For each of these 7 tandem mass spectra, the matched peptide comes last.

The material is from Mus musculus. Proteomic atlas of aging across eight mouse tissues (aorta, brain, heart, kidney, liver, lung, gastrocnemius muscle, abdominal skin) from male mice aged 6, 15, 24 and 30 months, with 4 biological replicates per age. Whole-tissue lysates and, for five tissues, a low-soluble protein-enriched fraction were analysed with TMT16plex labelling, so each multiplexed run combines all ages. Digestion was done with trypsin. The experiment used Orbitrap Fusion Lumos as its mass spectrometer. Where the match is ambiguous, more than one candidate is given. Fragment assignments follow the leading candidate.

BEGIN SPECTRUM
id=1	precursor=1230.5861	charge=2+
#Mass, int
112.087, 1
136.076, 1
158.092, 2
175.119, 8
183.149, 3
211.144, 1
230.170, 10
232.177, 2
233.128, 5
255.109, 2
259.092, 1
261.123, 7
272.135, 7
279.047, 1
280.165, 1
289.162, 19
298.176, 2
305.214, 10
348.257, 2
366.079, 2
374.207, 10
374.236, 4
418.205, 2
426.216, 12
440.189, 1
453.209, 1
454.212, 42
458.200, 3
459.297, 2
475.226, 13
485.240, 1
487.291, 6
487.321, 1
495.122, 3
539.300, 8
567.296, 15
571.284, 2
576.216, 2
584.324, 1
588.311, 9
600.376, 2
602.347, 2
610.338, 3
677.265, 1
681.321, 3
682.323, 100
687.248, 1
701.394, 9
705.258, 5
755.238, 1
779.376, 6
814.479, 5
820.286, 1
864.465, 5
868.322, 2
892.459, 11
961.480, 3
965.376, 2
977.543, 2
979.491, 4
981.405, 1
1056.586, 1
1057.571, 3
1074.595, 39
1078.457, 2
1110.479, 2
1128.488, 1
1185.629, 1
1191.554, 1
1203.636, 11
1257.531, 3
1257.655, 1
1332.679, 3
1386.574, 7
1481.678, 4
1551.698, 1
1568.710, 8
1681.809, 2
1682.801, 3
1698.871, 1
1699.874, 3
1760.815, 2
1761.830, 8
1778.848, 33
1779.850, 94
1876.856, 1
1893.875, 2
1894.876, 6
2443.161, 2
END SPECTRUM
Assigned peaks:
175.12: y(1) +R
289.16: y(2) +N
418.21: y(3) +E
475.23: y(4) +G
588.31: y(5) +I
701.39: y(6) +L
814.48: y(7) +L
977.54: y(8) +Y
1074.60: y(9) +P
1203.64: y(10) +E
1332.68: y(11) +E
1481.68: y(12) +C[+45.9877]
1568.71: y(13) +S
1778.85: y(15) +PI
1893.88: y(16) +D
454.21: b(1) +[+304.2071]-C[+45.9877]
567.30: b(2) +I
682.32: b(3) +D
779.38: b(4) +P
892.46: b(5) +I
979.49: b(6) +S
1128.49: b(7) +C[+45.9877]
1257.53: b(8) +E
1386.57: b(9) +E
158.09: y(1)-17
272.14: y(2)-17
458.20: y(4)-17
571.28: y(5)-17
1056.59: y(9)-18
1057.57: y(9)-17
1185.63: y(10)-18
1761.83: y(15)-17
1876.86: y(16)-17
961.48: b(6)-18
1110.48: b(7)-18
426.22: a(1)
539.30: a(2)
864.47: a(5)
183.15: internal PI-28
211.14: internal PI
233.13: internal PY-28
259.09: internal EE
261.12: internal PY
279.05: internal C[+45.9877]E
280.17: internal PIS-18
298.18: internal PIS
366.08: internal SC[+45.9877]E
374.21: internal PYL
487.29: internal PYLL
495.12: internal SC[+45.9877]EE
576.22: internal PISC[+45.9877]E
600.38: internal PYLLI
705.26: internal PISC[+45.9877]EE
112.09: immonium R-17
136.08: immonium Y
305.21: tag ion
Sequences that fit: {"[+304.2071]-C[+45.9877]IDPISC[+45.9877]EEPYLLIGENR": "good"}
Precursor neutral mass: 2459.158 Da

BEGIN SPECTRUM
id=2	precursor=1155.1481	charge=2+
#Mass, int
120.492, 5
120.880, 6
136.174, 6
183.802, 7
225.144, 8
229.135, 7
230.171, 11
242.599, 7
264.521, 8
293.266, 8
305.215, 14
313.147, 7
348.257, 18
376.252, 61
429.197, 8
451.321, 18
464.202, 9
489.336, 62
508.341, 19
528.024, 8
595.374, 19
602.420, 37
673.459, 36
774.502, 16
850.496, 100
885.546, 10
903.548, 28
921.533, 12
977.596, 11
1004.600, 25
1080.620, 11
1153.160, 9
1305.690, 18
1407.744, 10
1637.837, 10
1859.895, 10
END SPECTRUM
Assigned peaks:
451.32: y(1) +K[TMTpro]
508.34: y(2) +G
595.37: y(3) +S
850.50: y(6) +PGT
921.53: y(7) +A
1305.69: y(11)
376.25: b(1) +[TMTpro]-A
489.34: b(2) +L
602.42: b(3) +L
673.46: b(4) +A
774.50: b(5) +T
903.55: b(6) +E
1004.60: b(7) +T
348.26: a(1)
429.20: internal TETP
305.22: tag ion
Sequences that fit: {"[TMTpro]-ALLATETPEASAPGTSGK[TMTpro]": "firm"}
Theoretical neutral mass: 2308.2771 Da
Precursor neutral mass: 2308.282 Da

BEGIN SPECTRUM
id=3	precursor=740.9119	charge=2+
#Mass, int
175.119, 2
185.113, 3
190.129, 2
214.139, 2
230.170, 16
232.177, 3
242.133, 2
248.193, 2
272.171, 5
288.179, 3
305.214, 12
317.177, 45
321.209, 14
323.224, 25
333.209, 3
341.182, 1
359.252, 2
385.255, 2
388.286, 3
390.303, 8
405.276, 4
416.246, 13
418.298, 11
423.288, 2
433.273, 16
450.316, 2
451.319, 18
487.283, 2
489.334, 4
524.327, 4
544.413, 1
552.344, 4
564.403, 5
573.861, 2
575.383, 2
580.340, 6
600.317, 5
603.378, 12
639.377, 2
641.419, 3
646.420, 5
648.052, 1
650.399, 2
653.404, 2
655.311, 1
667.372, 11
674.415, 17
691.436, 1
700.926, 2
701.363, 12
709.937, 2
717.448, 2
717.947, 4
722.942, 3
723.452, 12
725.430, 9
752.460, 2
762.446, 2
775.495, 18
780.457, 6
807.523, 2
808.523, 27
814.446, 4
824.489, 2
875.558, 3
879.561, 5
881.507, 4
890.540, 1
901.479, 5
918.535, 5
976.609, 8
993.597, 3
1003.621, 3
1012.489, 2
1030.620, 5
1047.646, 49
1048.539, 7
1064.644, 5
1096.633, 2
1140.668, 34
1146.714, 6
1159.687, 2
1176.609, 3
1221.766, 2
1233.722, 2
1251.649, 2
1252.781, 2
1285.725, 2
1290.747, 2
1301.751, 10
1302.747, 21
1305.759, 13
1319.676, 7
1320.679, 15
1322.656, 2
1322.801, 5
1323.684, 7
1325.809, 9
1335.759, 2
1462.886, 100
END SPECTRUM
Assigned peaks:
451.32: y(1) +K[+304.2071]
600.32: y(2) +C[+45.9877]
701.36: y(3) +T
814.45: y(4) +I
901.48: y(5) +S
1048.54: y(6) +F
433.27: b(1) +[+304.2071]-Q
580.34: b(2) +F
667.37: b(3) +S
780.46: b(4) +I
881.51: b(5) +T
762.45: b(4)-18
1012.49: b(6)-18
405.28: a(1)
552.34: a(2)
639.38: a(3)
752.46: a(4)
305.21: tag ion
Sequences that fit: {"[+304.2071]-QFSITC[+45.9877]K[+304.2071]": "good"}
Precursor neutral mass: 1479.809 Da

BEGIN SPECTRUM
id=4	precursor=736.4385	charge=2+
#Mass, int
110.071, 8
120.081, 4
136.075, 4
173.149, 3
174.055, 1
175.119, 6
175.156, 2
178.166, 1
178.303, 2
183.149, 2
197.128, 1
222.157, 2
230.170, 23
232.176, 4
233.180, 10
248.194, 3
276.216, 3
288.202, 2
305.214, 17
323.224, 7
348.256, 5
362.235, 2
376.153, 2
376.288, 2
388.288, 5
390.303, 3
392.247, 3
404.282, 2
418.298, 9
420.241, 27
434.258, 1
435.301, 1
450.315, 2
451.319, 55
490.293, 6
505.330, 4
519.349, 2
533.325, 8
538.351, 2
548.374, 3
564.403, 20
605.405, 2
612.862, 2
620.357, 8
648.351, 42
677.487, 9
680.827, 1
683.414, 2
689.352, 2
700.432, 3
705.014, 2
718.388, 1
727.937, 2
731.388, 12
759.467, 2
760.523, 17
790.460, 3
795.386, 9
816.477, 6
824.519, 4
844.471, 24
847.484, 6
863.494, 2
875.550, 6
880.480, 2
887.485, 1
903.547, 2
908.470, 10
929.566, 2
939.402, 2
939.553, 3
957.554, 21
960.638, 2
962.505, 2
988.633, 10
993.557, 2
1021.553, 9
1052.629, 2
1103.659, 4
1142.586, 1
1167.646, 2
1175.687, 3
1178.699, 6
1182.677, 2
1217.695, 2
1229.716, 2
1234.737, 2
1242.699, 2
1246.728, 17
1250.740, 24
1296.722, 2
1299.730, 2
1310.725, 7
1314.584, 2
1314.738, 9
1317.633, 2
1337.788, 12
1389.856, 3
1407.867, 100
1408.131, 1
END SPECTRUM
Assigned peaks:
451.32: y(1) +K[TMTpro]
564.40: y(2) +I
677.49: y(3) +L
824.52: y(4) +M[Oxidation]
939.55: y(5) +D
1052.63: y(6) +L
420.24: b(1) +[TMTpro]-D
533.33: b(2) +L
648.35: b(3) +D
795.39: b(4) +M[Oxidation]
908.47: b(5) +L
1021.55: b(6) +I
760.52: y(4)-64
875.55: y(5)-64
988.63: y(6)-64
731.39: b(4)-64
844.47: b(5)-64
957.55: b(6)-64
392.25: a(1)
505.33: a(2)
620.36: a(3)
880.48: a(5)
993.56: a(6)
376.15: internal LDM[Oxidation]
305.21: tag ion
Sequences that fit: {"[TMTpro]-DLDM[Oxidation]LIK[TMTpro]": "firm"}
Theoretical neutral mass: 1470.8613 Da
Precursor neutral mass: 1470.862 Da

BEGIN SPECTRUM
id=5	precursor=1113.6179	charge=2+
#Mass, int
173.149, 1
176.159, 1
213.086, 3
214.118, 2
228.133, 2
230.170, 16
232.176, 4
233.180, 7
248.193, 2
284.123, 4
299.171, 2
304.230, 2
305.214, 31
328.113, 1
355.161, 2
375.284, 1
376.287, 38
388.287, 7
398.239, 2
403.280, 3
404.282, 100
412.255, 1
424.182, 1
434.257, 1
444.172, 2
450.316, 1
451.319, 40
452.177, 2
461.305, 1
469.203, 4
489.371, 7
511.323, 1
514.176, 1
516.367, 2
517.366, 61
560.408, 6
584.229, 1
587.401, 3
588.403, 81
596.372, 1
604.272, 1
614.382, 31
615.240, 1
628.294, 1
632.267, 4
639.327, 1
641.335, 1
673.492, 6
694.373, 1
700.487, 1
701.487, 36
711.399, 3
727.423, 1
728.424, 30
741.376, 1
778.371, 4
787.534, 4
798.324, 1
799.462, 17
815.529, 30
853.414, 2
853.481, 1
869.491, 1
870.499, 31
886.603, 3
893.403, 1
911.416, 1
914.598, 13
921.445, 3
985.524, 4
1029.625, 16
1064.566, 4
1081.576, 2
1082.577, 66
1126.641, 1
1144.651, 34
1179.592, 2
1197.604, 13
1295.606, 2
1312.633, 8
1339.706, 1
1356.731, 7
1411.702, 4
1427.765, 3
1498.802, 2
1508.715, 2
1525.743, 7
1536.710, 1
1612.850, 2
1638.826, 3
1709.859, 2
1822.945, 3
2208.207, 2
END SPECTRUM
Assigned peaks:
451.32: y(1) +K[TMTpro]
614.38: y(2) +Y
728.42: y(3) +N
799.46: y(4) +A
870.50: y(5) +A
985.52: y(6) +D
1082.58: y(7) +P
1197.60: y(8) +D
1312.63: y(9) +D
1411.70: y(10) +V
1525.74: y(11) +N
1638.83: y(12) +I
1709.86: y(13) +A
1822.95: y(14) +I
404.28: b(1) +[TMTpro]-V
517.37: b(2) +I
588.40: b(3) +A
701.49: b(4) +I
815.53: b(5) +N
914.60: b(6) +V
1029.63: b(7) +D
1144.65: b(8) +D
1356.73: b(10) +PD
1427.77: b(11) +A
1498.80: b(12) +A
1612.85: b(13) +N
596.37: y(2)-18
711.40: y(3)-17
1064.57: y(7)-18
1179.59: y(8)-18
1295.61: y(9)-17
1508.72: y(11)-17
1126.64: b(8)-18
1339.71: b(10)-17
376.29: a(1)
489.37: a(2)
560.41: a(3)
673.49: a(4)
787.53: a(5)
886.60: a(6)
213.09: internal DP
214.12: internal NV
228.13: internal IN
284.12: internal PDA
299.17: internal AIN
328.11: internal DDP
355.16: internal PDAA
398.24: internal AINV
412.26: internal IAIN
444.17: internal NVDD
469.20: internal PDAAN
632.27: internal PDAANY
305.21: tag ion
Sequences that fit: {"[TMTpro]-VIAINVDDPDAANYK[TMTpro]": "firm"}
Theoretical neutral mass: 2225.2189 Da
Precursor neutral mass: 2225.221 Da

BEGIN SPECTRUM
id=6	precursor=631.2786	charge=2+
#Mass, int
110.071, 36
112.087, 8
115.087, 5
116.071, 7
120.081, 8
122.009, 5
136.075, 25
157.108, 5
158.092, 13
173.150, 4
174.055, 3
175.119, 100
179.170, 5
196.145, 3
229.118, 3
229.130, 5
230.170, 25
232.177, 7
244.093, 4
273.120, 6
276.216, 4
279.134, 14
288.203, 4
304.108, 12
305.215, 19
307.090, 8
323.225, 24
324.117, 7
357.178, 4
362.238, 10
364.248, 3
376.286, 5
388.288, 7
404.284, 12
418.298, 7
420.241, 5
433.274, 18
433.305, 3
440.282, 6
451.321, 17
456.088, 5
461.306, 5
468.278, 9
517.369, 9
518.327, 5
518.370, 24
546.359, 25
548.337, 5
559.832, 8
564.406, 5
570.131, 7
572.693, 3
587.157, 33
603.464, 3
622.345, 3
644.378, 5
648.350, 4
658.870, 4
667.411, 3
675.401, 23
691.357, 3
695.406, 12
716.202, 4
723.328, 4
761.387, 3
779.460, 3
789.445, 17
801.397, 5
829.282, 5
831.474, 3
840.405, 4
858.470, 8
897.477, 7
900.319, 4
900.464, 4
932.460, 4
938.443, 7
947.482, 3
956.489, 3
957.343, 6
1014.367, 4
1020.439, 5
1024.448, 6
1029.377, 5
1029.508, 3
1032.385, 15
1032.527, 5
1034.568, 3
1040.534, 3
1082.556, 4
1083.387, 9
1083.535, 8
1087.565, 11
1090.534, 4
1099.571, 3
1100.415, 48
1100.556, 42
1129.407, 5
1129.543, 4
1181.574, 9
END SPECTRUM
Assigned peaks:
175.12: y(1) +R
324.12: y(2) +C[+45.9877]
587.16: y(4) +NC[+45.9877]
716.20: y(5) +E
829.28: y(6) +I
900.32: y(7) +A
362.24: b(1) +[+304.2071]-G
433.27: b(2) +A
546.36: b(3) +I
675.40: b(4) +E
789.45: b(5) +N
938.44: b(6) +C[+45.9877]
157.11: y(1)-18
158.09: y(1)-17
307.09: y(2)-17
456.09: y(3)-17
570.13: y(4)-17
357.18: internal IEN
112.09: immonium R-17
305.22: tag ion
Sequences that fit: {"[+304.2071]-GAIENC[+45.9877]C[+45.9877]R": "good"}
Precursor neutral mass: 1260.543 Da

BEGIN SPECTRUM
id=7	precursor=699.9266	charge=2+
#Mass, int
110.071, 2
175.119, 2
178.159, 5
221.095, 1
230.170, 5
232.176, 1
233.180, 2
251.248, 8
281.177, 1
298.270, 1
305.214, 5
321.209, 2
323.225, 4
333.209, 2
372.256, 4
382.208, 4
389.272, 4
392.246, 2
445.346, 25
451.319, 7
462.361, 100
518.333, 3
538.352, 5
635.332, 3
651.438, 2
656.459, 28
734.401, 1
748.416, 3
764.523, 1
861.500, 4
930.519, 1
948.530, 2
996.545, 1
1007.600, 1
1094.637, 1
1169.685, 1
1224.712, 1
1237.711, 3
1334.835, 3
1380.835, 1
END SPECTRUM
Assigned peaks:
451.32: y(1) +K[TMTpro]
538.35: y(2) +S
651.44: y(3) +L
764.52: y(4) +L
1007.60: y(6) +NE
392.25: b(1) +[TMTpro]-S
635.33: b(3) +NE
748.42: b(4) +L
861.50: b(5) +L
948.53: b(6) +S
930.52: b(6)-18
305.21: tag ion
Sequences that fit: {"[TMTpro]-SNELLSK[TMTpro]": "good"}
Theoretical neutral mass: 1397.8375 Da
Precursor neutral mass: 1397.839 Da